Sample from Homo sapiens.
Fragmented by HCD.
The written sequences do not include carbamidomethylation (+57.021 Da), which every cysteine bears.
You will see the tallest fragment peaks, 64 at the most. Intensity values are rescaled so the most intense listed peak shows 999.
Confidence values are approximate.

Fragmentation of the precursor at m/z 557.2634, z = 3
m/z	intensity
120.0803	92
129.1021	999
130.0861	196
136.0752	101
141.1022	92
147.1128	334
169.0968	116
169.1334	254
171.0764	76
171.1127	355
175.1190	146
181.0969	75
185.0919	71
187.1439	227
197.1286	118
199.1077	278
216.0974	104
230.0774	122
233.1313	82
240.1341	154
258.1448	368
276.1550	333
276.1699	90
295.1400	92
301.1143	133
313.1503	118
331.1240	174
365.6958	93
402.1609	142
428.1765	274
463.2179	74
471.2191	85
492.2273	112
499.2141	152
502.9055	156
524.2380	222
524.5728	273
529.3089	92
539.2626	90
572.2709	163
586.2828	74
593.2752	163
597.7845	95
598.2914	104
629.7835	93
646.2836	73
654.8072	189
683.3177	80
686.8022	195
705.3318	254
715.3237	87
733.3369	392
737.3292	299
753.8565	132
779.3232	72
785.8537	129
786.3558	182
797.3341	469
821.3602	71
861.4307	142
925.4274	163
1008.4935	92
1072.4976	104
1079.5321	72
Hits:
1. VPTNDAFKGM(+15.99)TSEEK [confident, 99%]
Modifications: oxidation on M10
Molecular formula: C70H112N18O27S
Calculated monoisotopic mass: 1668.7665 Da
Share of listed intensity explained: 73%
Backbone bonds with an ion: 12 of 14
Protein match: Periostin (POSTN, Q15063)
Position in protein: 535-549
Stretches of unproven order: G9-M10, S12-E13
Fragment annotation: 120.08 imm. F, 129.10 y1-18, 130.09 y1-17, 147.11 y1, 169.13 a2, 197.13 b2, 258.14 y2-18, 276.16 y2, 295.14 internal PTN-18, 301.11 internal NDA, 313.15 internal PTN, 331.12 internal TND, 402.16 internal TNDA, 428.18 internal PTND, 463.22 y8^2, 492.23 y4, 499.21 internal PTNDA, 524.24 y14^3, 524.57 y14^3 iso1, 572.27 y10^2, 593.28 y5, 597.78 y11-64^2, 598.29 y11-64^2 iso1, 629.78 y11^2, 646.28 internal PTNDAF, 654.81 y12-64^2, 686.80 y12^2, 705.33 y13-64^2, 733.34 y7-64, 737.33 y13^2, 753.86 y14-64^2, 779.32 y7-18, 785.85 y14^2, 786.36 y14^2 iso1, 797.33 y7, 861.43 y8-64, 925.43 y8, 1008.49 y9-64, 1072.50 y9, 1079.53 y10-64